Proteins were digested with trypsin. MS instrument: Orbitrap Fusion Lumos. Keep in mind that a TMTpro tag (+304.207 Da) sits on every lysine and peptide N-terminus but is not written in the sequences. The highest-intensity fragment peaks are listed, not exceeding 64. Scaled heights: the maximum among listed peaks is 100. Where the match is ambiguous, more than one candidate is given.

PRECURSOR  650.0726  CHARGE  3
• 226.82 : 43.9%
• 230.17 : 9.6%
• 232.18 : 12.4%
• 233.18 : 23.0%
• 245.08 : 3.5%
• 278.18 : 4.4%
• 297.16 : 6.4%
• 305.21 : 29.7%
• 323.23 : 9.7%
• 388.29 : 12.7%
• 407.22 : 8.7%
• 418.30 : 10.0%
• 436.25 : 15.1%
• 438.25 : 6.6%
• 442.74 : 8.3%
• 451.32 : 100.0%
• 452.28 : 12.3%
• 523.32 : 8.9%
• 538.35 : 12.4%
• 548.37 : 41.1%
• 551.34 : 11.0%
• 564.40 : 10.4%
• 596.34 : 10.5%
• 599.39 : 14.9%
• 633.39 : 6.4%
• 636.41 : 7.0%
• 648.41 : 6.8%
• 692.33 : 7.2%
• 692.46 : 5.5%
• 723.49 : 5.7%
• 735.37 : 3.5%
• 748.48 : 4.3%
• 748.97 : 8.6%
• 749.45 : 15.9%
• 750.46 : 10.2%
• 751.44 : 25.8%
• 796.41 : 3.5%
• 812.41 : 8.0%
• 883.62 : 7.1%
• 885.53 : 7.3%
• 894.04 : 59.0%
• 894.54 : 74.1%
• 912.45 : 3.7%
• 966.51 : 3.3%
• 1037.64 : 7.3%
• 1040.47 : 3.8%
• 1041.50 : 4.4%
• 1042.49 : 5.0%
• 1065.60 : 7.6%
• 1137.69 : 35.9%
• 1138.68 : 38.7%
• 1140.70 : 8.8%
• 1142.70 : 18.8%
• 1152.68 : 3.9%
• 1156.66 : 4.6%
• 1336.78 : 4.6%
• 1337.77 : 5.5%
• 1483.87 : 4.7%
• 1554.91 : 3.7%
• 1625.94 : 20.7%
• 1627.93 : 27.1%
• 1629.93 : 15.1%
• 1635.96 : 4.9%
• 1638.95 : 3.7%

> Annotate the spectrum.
{"y1 +K": 451.32, "y2 +K": 883.62, "y5^2 +SQV": 599.39, "y8^2 +ALD": 748.97, "b1 +F": 452.28, "b2 +A": 523.32, "b3 +L": 636.41, "b6 +DSQ": 966.51, "b7 +V": 1065.60, "b8^2 +K": 749.45, "cleaved tag": 305.21}

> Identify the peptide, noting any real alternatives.
FALDSQVKK
Match confidence: secure

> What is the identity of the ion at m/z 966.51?
The peak at m/z 966.51 is b6: the first 6 residues (FALDSQ), charge 1+.